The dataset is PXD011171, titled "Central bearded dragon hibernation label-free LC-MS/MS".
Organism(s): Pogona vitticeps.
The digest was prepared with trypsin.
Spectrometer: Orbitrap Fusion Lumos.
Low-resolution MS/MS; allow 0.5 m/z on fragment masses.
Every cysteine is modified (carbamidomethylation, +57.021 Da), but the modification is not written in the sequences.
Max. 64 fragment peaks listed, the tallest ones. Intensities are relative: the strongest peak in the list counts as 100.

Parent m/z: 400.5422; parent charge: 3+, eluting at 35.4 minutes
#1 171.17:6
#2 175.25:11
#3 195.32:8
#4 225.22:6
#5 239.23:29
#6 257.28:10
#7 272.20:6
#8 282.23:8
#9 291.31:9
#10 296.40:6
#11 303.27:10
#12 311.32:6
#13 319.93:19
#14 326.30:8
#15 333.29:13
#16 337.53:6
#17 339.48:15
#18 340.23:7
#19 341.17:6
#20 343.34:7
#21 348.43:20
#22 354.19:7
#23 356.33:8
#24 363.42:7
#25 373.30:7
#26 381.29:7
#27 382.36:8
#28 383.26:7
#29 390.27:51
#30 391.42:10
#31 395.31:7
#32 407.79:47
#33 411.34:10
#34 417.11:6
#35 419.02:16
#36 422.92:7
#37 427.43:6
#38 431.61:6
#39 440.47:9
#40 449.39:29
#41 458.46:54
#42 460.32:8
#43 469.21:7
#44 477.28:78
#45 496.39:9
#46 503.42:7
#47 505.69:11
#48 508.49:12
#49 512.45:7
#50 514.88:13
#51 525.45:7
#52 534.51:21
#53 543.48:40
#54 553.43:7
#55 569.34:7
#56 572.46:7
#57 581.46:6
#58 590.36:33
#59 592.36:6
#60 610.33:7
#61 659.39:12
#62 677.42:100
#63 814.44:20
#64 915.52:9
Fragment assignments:
| m/z | ion |
|---|---|
| 175.25 | y1 +R |
| 333.29 | y3 +GT |
| 390.27 | y4 +G |
| 477.28 | y5 +S |
| 239.23 | y5^2 |
| 590.36 | y6 +L |
| 677.42 | y7 +S |
| 339.48 | y7^2 |
| 814.44 | y8 +H |
| 407.79 | y8^2 |
| 915.52 | y9 +T |
| 458.46 | y9^2 |
| 514.88 | y10^2 +L |
| 543.48 | y11^2 +G |
| 610.33 | b7 |
| 373.30 | y4-17 |
| 460.32 | y5-17 |
| 659.39 | y7-18 |
| 449.39 | y9-18^2 |
| 534.51 | y11-18^2 |
| 592.36 | b7-18 |
| 391.42 | y4 M+1 |
Peptide: GGGLTHSLSGGTR (0.99)
Modified residues: none
Backbone bonds with an ion: 10 of 12
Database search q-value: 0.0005
Neutral mass: 1198.605 Da